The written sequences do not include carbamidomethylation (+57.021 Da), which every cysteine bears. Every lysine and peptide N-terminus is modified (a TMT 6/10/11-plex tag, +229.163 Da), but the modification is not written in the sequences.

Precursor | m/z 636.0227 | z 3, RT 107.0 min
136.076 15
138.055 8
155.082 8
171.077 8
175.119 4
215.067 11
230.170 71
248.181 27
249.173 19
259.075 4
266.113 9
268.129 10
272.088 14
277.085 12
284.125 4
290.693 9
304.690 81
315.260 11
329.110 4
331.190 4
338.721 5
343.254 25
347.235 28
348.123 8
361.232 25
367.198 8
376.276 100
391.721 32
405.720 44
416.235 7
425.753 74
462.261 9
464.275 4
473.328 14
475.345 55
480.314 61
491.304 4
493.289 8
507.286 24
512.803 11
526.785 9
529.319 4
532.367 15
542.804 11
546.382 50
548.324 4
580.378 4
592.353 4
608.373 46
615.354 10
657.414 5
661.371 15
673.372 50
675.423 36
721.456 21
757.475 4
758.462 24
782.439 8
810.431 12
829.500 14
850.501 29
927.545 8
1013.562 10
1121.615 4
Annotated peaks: 376.276 [y1 +K], 475.345 [y2 +V], 546.382 [y3 +A], 675.423 [y4 +E], 343.254 [b1 +I], 480.314 [b2 +H], 608.373 [b3 +Q], 304.690 [b3++], 721.456 [b4 +I], 361.232 [b4++], 850.501 [b5 +E], 425.753 [b5++], 1013.562 [b6 +Y], 507.286 [b6++], 542.804 [b7++ +A], 657.414 [y4-H2O], 758.462 [y5-CH4SO], 829.500 [y6-CH4SO], 315.260 [a1], 580.378 [a3], 259.075 [internal-M[Oxidation]E-H2O], 277.085 [internal-M[Oxidation]E], 348.123 [internal-AM[Oxidation]E], 136.076 [imm(Y)], 230.170 [tag ion]
Proposed peptide: IHQIEYAM[Oxidation]EAVK (99%)
Molecular formula: C80[13C]8H142N18[15N]2O24S
Theoretical neutral mass: 1905.0436 Da
Mass error: +1.4 ppm
Intensity explained: 64%
Backbone bonds with an ion: 11 of 11
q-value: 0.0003
Species: Homo sapiens
Measured neutral mass: 1905.046 Da
Residues the ladder does not order: none

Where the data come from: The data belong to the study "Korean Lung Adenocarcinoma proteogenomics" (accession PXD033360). organism=Homo sapiens. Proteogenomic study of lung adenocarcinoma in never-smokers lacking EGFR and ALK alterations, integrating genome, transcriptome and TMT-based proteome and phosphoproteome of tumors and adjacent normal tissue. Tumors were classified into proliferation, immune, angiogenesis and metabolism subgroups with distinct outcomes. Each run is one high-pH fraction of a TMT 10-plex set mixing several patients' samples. Recorded for this sample: material: lung tissue; clinical group: never-smoker lung adenocarcinoma without EGFR or ALK alteration; extract: tryptic peptides, high-pH reversed-phase fraction, global proteome; fraction: 12. Proteolysis: trypsin. Spectra were acquired by HCD fragmentation; the instrument was Q Exactive.